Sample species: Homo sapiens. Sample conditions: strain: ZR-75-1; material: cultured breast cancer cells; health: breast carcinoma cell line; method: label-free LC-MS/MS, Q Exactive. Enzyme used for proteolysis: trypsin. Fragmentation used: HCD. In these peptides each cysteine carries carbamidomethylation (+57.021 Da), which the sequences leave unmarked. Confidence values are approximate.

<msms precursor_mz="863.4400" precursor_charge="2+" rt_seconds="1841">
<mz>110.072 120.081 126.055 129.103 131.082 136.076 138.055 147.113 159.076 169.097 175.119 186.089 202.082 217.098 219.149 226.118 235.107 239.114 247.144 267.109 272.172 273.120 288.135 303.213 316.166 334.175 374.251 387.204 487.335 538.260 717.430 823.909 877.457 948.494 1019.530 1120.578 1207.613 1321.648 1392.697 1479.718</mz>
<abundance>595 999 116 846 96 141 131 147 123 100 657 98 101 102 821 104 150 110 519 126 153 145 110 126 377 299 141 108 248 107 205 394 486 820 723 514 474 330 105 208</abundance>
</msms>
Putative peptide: VFSANSTAACTELAKR
ID confidence: highly likely, 90%
Formula: C72H120N22O25S
Monoisotopic mass: 1724.8516 Da
Precursor mass error: +8.0 ppm
Explained intensity: 74%
Bonds covered: 13 of 15
Neutral mass: 1724.865 Da
Order taken from the database: V1-F2, T11-E12
Interpreted peaks:
m/z 175.119: y1
m/z 303.213: y2
m/z 374.251: y3
m/z 487.335: y4
m/z 717.430: y6
m/z 877.457: y7
m/z 948.494: y8
m/z 1019.530: y9
m/z 1120.578: y10
m/z 1207.613: y11
m/z 1321.648: y12
m/z 1392.697: y13
m/z 1479.718: y14
m/z 247.144: b2
m/z 334.175: b3
m/z 316.166: b3-H2O
m/z 387.204: b4-H2O
m/z 219.149: a2
m/z 131.082: internal SA-CO
m/z 159.076: internal SA
m/z 186.089: internal AN
m/z 202.082: internal NS
m/z 217.098: internal FS-H2O
m/z 235.107: internal FS
m/z 273.120: internal SAN
m/z 120.081: imm F